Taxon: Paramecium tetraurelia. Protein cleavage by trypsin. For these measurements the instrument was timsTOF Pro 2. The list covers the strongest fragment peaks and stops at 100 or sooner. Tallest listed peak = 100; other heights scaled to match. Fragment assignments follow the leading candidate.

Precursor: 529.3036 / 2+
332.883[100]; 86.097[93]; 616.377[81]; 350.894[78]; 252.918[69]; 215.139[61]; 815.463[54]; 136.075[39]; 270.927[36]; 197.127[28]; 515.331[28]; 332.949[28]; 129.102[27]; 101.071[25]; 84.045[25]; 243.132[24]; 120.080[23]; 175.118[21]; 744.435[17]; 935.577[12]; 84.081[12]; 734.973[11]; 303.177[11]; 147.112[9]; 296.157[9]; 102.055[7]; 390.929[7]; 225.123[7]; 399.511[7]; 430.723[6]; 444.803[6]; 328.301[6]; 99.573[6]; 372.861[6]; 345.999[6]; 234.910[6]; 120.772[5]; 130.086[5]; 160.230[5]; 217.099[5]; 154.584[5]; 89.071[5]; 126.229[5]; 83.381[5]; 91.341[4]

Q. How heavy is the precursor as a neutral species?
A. From (m/z − 1.00728) × 2 we get 1056.593 Da.

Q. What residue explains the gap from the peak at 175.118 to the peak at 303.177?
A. Observed 128.059, residue mass 128.059, matched to glutamine (Q).

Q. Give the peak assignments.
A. {"175.118": "y_1+", "303.177": "y_2+", "515.331": "y_4+", "616.377": "y_5+", "744.435": "y_6+", "815.463": "y_7+", "243.132": "b_2+", "225.123": "b_2-H2O+", "296.157": "b_3-H2O+", "102.055": "a_1+", "215.139": "a_2+", "84.045": "imm. E-H2O", "86.097": "imm. L/I", "101.071": "imm. Q"}

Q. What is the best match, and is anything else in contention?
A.
- ELAQTLVQR - 99%

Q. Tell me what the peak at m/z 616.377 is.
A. Peak at m/z 616.377, assigned y_5+: the last 5 residues (TLVQR), charge 1+.

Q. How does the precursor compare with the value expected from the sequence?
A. Computed m/z 529.3037, giving -0.1 ppm error.

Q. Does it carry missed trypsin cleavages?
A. No missed sites.

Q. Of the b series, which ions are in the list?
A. b2.